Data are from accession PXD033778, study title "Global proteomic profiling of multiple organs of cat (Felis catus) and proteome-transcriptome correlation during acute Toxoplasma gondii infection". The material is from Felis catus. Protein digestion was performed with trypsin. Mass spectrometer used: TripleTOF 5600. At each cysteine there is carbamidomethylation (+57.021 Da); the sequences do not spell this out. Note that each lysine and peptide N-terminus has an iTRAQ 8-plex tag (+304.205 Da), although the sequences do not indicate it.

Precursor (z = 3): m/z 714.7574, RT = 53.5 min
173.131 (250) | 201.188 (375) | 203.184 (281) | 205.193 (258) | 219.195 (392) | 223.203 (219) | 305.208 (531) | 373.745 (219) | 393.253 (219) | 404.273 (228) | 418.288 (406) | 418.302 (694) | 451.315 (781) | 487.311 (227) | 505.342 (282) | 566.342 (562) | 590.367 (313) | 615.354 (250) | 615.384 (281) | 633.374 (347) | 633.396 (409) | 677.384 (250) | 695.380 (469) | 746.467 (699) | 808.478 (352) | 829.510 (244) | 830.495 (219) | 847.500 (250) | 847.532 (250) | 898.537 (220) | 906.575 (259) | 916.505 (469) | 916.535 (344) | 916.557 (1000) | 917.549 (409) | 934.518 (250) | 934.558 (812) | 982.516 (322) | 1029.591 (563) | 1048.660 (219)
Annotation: {"418.302": "b1", "451.315": "y1", "487.311": "b2-H2O", "505.342": "b2", "566.342": "y2", "615.384": "b3-H2O", "633.396": "b3", "677.384": "y3-H2O", "695.380": "y3", "746.467": "b4", "808.478": "y4", "829.510": "b5-H2O", "830.495": "b5-NH3", "847.532": "b5", "916.535": "b6-H2O", "917.549": "b6-NH3", "934.558": "b6"}
Interpretation: LSQLTSLLSSIEDK
Estimated confidence: almost certain, 99%
Chemical formula: C80[13C]14H164N22[15N]2O31 | Theoretical neutral mass: 2141.2405 Da | Mass error: +4.6 ppm | Explained intensity: 48% | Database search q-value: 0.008 | Protein match: phosphatidylinositol-3,4,5-trisphosphate 5-phosphatase (INPP5D, A0ABI8A194) | Location: 264-277 | Taxon: Felis catus | Order not fixed by the main ion series: L7-S10